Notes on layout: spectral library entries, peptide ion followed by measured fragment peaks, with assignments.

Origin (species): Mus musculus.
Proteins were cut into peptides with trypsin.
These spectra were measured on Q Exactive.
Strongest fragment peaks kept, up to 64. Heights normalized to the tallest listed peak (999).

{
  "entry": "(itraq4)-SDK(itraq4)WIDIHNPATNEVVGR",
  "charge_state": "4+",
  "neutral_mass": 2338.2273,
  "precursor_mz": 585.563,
  "masses": [102.0550, 110.0710, 120.0810, 136.0760, 141.1020, 145.1080, 158.0920, 159.0920, 163.1180, 169.0970, 175.1190, 215.1130, 228.1830, 232.1400, 245.1530, 251.1500, 252.1090, 258.1930, 271.1760, 291.2150, 298.1760, 314.1830, 331.2080, 345.1410, 347.1670, 365.1920, 389.2280, 403.2270, 428.5710, 430.2760, 445.7710, 454.2770, 459.7680, 466.5850, 498.9390, 516.2800, 516.7810, 517.2810, 541.3090, 553.3150, 559.3200, 573.8240, 576.8470, 596.3540, 628.3570, 642.3540, 666.3270, 673.3620, 687.3960, 699.3760, 759.4160, 774.4110, 791.3870, 805.4540, 845.4490, 889.4510, 918.5340, 924.4890, 925.4840, 942.5000, 1025.5900, 1033.5560, 1056.5420, 1146.6400],
  "heights": [31, 460, 61, 97, 41, 105, 32, 54, 59, 37, 165, 39, 30, 74, 29, 43, 74, 32, 53, 204, 56, 28, 111, 40, 59, 39, 55, 69, 90, 117, 55, 44, 64, 182, 34, 61, 77, 999, 32, 33, 83, 227, 29, 29, 76, 75, 33, 151, 43, 104, 29, 321, 40, 30, 101, 54, 29, 34, 38, 236, 52, 214, 36, 65],
  "assignment": ["immonium E", "immonium H", "", "", "internal PA-28", "whole tag", "y1-17", "immonium W", "", "internal PA", "y1", "y2-17", "", "b1", "", "internal IH", "internal HN", "", "", "", "", "y3-17", "y3", "internal TNE", "b2", "internal IHN", "", "b4^2", "b8^3", "y4", "", "", "b5^2", "b9^3", "b10^3", "", "", "b6^2", "y5-18", "", "y5", "b7^2", "", "", "", "b8^2", "", "y6", "internal DK(itraq4)WI", "b9^2", "", "y7", "", "", "y8", "", "b5", "y9-18", "y9-18 M+1", "y9", "", "b6", "y10", "b7"]
}
Assignment confidence: very strong, 99%

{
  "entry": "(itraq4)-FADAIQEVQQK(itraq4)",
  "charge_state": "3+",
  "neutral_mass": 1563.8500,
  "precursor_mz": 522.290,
  "masses": [101.0710, 102.0550, 110.0710, 120.0800, 129.0660, 130.0650, 136.0760, 145.1080, 159.0920, 175.1190, 183.1130, 201.1230, 204.1450, 228.0520, 228.1340, 228.1820, 230.1140, 232.1400, 240.0970, 241.0820, 257.1420, 258.1080, 258.1930, 265.1640, 291.2140, 292.1780, 339.1650, 348.2360, 363.2140, 380.2400, 401.2630, 402.2460, 419.2730, 443.2480, 451.2430, 476.2380, 478.2420, 497.2820, 504.2950, 512.2950, 515.2950, 528.2970, 529.3230, 530.3050, 533.3030, 547.2740, 547.3310, 549.2790, 574.3310, 611.3610, 634.3660, 646.4020, 662.3630, 679.3900, 757.4300, 775.4420, 790.4210, 810.5230, 811.5220, 886.4740, 898.5570, 902.4390, 905.4500, 919.4630],
  "heights": [125, 49, 54, 22, 31, 28, 36, 126, 42, 84, 48, 28, 40, 46, 22, 44, 30, 39, 50, 78, 35, 79, 22, 96, 455, 56, 27, 97, 34, 32, 99, 199, 225, 21, 30, 20, 499, 34, 28, 32, 64, 21, 144, 419, 25, 55, 175, 999, 35, 22, 54, 104, 339, 27, 28, 102, 136, 38, 218, 26, 185, 27, 67, 123],
  "assignment": ["immonium Q", "immonium E", "", "immonium F", "", "", "", "whole tag", "", "", "", "", "", "", "internal VQ", "", "internal QE-28", "", "internal QE-18", "", "", "internal QE", "", "", "y1", "b1", "", "", "b2", "", "y2-18", "y2-17", "y2", "y6-18^2", "", "", "b3", "", "", "", "", "", "y3-18", "y3-17", "", "", "y3", "b4", "", "", "a5", "y4", "b5", "", "y5-18", "y5", "b6", "", "", "y6-17", "", "b7-17", "", "b7"]
}
Assignment confidence: very strong, 99%